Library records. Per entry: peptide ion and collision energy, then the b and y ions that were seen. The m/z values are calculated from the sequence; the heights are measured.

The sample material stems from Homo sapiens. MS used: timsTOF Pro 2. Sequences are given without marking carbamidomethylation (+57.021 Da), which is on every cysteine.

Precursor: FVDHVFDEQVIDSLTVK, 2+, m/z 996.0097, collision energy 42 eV
- 499.230=100 <b4>
- 547.345=42 <y5>
- 598.298=14 <b5>
- 662.372=7 <y6>
- 745.367=42 <b6>
- 775.456=24 <y7>
- 860.394=16 <b7>
- 989.436=30 <b8>
- 1117.495=29 <b9>
- 1131.626=33 <y10>
- 1246.652=8 <y11>
- 1393.721=27 <y12>
- 1444.674=27 <b12>

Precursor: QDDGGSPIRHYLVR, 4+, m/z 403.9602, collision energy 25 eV
- 244.093=23 <b2>
- 274.187=47 <y2>
- 344.200=49 <y5^2>
- 387.271=40 <y3>
- 422.251=71 <y6^2>
- 478.793=75 <y7^2>
- 527.319=100 <y8^2>
- 550.335=53 <y4>
- 570.835=57 <y9^2>
- 599.346=74 <y10^2>
- 627.857=61 <y11^2>
- 687.394=41 <y5>

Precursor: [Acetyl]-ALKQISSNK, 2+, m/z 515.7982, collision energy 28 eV
- 261.156=54 <y2>
- 348.188=35 <y3>
- 355.234=90 <b3>
- 435.220=92 <y4>
- 483.293=14 <b4>
- 548.304=63 <y5>
- 596.377=56 <b5>
- 676.362=100 <y6>
- 683.409=10 <b6>
- 770.441=21 <b7>
- 804.457=65 <y7>
- 884.484=31 <b8>
- 917.541=15 <y8>

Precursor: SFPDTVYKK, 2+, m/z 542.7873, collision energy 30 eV
- 235.108=8 <b2>
- 275.208=6 <y2>
- 438.271=12 <y3>
- 537.340=5 <y4>
- 548.235=6 <b5>
- 638.387=13 <y5>
- 753.414=8 <y6>
- 810.367=4 <b7>
- 850.467=100 <y7>
- 938.462=4 <b8>
- 997.535=6 <y8>

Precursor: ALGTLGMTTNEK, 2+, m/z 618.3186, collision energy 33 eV
- 242.150=10 <b3>
- 343.198=11 <b4>
- 390.198=12 <y3>
- 456.282=10 <b5>
- 491.246=17 <y4>
- 513.303=14 <b6>
- 592.294=22 <y5>
- 644.344=8 <b7>
- 723.334=18 <y6>
- 780.356=100 <y7>
- 893.440=21 <y8>
- 994.487=8 <y9>
- 1051.509=36 <y10>
- 1089.525=2 <b11>
- 1164.593=10 <y11>

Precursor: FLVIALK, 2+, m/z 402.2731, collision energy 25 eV
- 260.197=27 <y2>
- 331.234=25 <y3>
- 444.318=69 <y4>
- 543.386=68 <y5>
- 656.471=100 <y6>

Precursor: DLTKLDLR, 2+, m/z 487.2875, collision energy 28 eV
- 288.203=51 <y2>
- 403.230=20 <y3>
- 458.261=26 <b4>
- 571.345=41 <b5>
- 644.409=27 <y5>
- 686.372=100 <b6>
- 745.457=34 <y6>
- 799.456=31 <b7>

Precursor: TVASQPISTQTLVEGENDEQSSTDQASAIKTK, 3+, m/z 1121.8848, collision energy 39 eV
- 359.193=100 <b4>
- 487.251=82 <b5>
- 697.388=64 <b7>
- 784.420=57 <b8>
- 804.889=48 <y15^2>
- 1019.464=67 <y19^2>
- 1240.093=63 <y23^2>
- 1439.202=78 <y27^2>
- 1455.769=88 <b14>
- 1546.747=37 <y29^2>

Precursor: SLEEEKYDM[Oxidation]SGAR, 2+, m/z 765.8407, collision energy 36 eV
- 201.123=79 <b2>
- 330.166=100 <b3>
- 390.210=48 <y4>
- 459.209=12 <b4>
- 537.245=84 <y5>
- 588.251=79 <b5>
- 652.272=64 <y6>
- 716.346=57 <b6>
- 815.335=81 <y7>
- 879.409=62 <b7>
- 943.430=16 <y8>
- 994.436=52 <b8>
- 1072.473=26 <y9>
- 1201.515=49 <y10>
- 1330.558=13 <y11>

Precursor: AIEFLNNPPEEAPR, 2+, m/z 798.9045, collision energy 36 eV
- 272.172=8 <y2>
- 314.171=20 <b3>
- 343.209=24 <y3>
- 461.239=15 <b4>
- 472.251=6 <y4>
- 574.324=38 <b5>
- 601.294=18 <y5>
- 688.366=22 <b6>
- 698.347=17 <y6>
- 795.400=100 <y7>
- 802.409=42 <b7>
- 899.462=3 <b8>
- 909.442=34 <y8>
- 1023.485=34 <y9>
- 1125.557=7 <b10>
- 1136.569=6 <y10>
- 1254.600=11 <b11>
- 1283.638=8 <y11>
- 1325.637=3 <b12>
- 1412.680=6 <y12>

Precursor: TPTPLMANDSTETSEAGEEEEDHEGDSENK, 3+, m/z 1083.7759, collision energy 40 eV
- 641.333=74 <b6>
- 649.279=100 <y6>
- 712.370=44 <b7>
- 778.321=31 <y7>
- 945.859=58 <y17^2>
- 996.383=28 <y18^2>